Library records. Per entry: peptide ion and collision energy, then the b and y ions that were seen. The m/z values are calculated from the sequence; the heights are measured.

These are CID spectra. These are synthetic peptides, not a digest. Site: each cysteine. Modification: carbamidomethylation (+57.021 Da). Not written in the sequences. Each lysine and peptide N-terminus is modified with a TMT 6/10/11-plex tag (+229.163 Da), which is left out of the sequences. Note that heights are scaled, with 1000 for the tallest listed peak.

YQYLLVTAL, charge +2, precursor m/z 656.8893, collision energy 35
[304.187, 333] <y3>
[910.524, 333] <b5>
[1009.592, 1000] <b6>

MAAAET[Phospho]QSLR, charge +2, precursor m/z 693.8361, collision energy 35
[288.203, 50] <y2>
[361.211, 100] <b1>
[375.235, 100] <y3>
[407.179, 20] <y6^2>
[432.248, 120] <b2>
[442.697, 20] <y7^2>
[478.216, 30] <y8^2>
[503.294, 600] <y4>
[513.734, 30] <y9^2>
[574.322, 130] <b4>
[684.308, 1000] <y5>
[703.365, 200] <b5>
[813.350, 20] <y6>
[884.387, 70] <y7>
[955.424, 60] <y8>
[1012.437, 50] <b7>
[1026.462, 80] <y9>
[1099.469, 10] <b8>
[1212.553, 50] <b9>

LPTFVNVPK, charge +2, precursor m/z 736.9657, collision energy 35
[343.254, 510] <b1>
[376.276, 60] <y1>
[440.307, 20] <b2>
[473.328, 1000] <y2>
[541.355, 40] <b3>
[565.842, 140] <y8^2>
[572.397, 90] <y3>
[686.440, 200] <y4>
[688.423, 120] <b4>
[785.508, 120] <y5>
[787.492, 130] <b5>
[901.534, 170] <b6>
[932.577, 50] <y6>
[1000.603, 380] <b7>
[1033.624, 20] <y7>
[1130.677, 930] <y8>

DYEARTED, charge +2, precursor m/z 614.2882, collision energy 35
[263.087, 10] <y2>
[345.197, 180] <b1>
[364.135, 30] <y3>
[432.724, 210] <b5^2>
[442.193, 40] <y7^2>
[483.248, 140] <b6^2>
[508.260, 440] <b2>
[520.236, 40] <y4>
[547.769, 940] <b7^2>
[591.273, 1000] <y5>
[637.303, 790] <b3>
[708.340, 150] <b4>
[720.316, 190] <y6>
[864.441, 10] <b5>
[883.379, 310] <y7>

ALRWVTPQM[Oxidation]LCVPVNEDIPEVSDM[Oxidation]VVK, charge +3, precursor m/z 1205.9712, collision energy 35
[376.276, 93] <y1>
[414.291, 12] <b2>
[475.344, 47] <y2>
[511.791, 12] <y7^2>
[527.324, 12] <b7^2>
[570.393, 35] <b3>
[574.413, 47] <y3>
[576.313, 23] <y8^2>
[591.353, 58] <b8^2>
[624.839, 81] <y9^2>
[664.871, 35] <b9^2>
[681.381, 35] <y10^2>
[721.448, 163] <y4>
[738.894, 35] <y11^2>
[756.472, 105] <b4>
[801.428, 279] <b11^2>
[803.416, 47] <y12^2>
[836.475, 81] <y5>
[850.963, 372] <b12^2>
[855.540, 186] <b5>
[860.437, 70] <y13^2>
[899.489, 47] <b13^2>
[909.971, 23] <y14^2>
[923.507, 140] <y6>
[949.023, 174] <b14^2>
[956.588, 244] <b6>
[958.498, 151] <y15^2>
[1006.045, 70] <b15^2>
[1008.032, 23] <y16^2>
[1022.575, 105] <y7>
[1053.641, 35] <b7>
[1070.566, 198] <b16^2>
[1088.047, 93] <y17^2>
[1128.079, 965] <b17^2>
[1144.589, 70] <y18^2>
[1151.618, 174] <y8>
[1181.699, 93] <b8>
[1184.621, 1000] <b18^2>
[1218.107, 12] <y19^2>
[1233.148, 35] <b19^2>
[1248.671, 802] <y9>
[1282.136, 23] <y20^2>
[1297.669, 209] <b20^2>
[1328.735, 70] <b9>
[1330.663, 116] <y21^2>
[1347.203, 35] <b21^2>
[1361.755, 198] <y10>
[1381.187, 47] <y22^2>
[1390.719, 47] <b22^2>
[1430.721, 23] <y23^2>
[1441.819, 81] <b10>
[1448.233, 70] <b23^2>
[1476.782, 70] <y11>
[1521.750, 23] <b24^2>
[1523.760, 35] <y24^2>
[1571.285, 47] <b25^2>
[1601.849, 35] <b11>
[1605.824, 35] <y12>
[1620.819, 47] <b26^2>
[1658.353, 23] <y26^2>
[1700.918, 279] <b12>
[1719.867, 58] <y13>
[1897.039, 23] <b14>
[1915.988, 151] <y15>

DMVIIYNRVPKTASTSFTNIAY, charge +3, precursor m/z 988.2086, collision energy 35
[345.197, 133] <b1>
[476.238, 67] <b2>
[575.306, 133] <b3>
[617.844, 67] <b8^2>
[667.379, 67] <b9^2>
[688.390, 133] <b4>
[801.474, 133] <b5>
[894.534, 1000] <b11^2>
[945.058, 67] <b12^2>
[964.538, 67] <b6>
[1024.092, 67] <b14^2>
[1081.576, 67] <y17^2>
[1118.132, 133] <b16^2>
[1191.666, 133] <b17^2>
[1194.660, 133] <y19^2>
[1234.682, 67] <b8>
[1242.190, 67] <b18^2>
[1244.194, 67] <y20^2>
[1299.212, 533] <b19^2>
[1309.714, 200] <y21^2>
[1355.754, 67] <b20^2>

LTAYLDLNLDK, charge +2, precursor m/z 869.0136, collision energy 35
[343.254, 210] <b1>
[376.276, 900] <y1>
[416.260, 30] <y5^2>
[444.302, 220] <b2>
[473.774, 20] <y6^2>
[491.303, 160] <y2>
[515.339, 310] <b3>
[604.387, 150] <y3>
[678.402, 440] <b4>
[718.430, 250] <y4>
[791.486, 380] <b5>
[831.514, 930] <y5>
[906.513, 1000] <b6>
[946.541, 350] <y6>
[1019.597, 170] <b7>
[1059.625, 300] <y7>
[1133.640, 150] <b8>
[1222.688, 260] <y8>
[1246.724, 100] <b9>
[1293.725, 170] <y9>
[1361.751, 600] <b10>
[1394.773, 290] <y10>

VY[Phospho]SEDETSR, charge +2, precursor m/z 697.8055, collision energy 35
[246.624, 20] <y4^2>
[262.151, 70] <y2>
[304.138, 10] <y5^2>
[329.239, 70] <b1>
[363.199, 220] <y3>
[412.175, 20] <y7^2>
[492.241, 780] <y4>
[533.690, 70] <y8^2>
[572.268, 120] <b2>
[607.268, 370] <y5>
[659.300, 310] <b3>
[736.311, 30] <y6>
[788.343, 240] <b4>
[823.343, 180] <y7>
[903.370, 1000] <b5>
[1032.412, 350] <b6>
[1066.372, 70] <y8>
[1133.460, 30] <b7>
[1220.492, 120] <b8>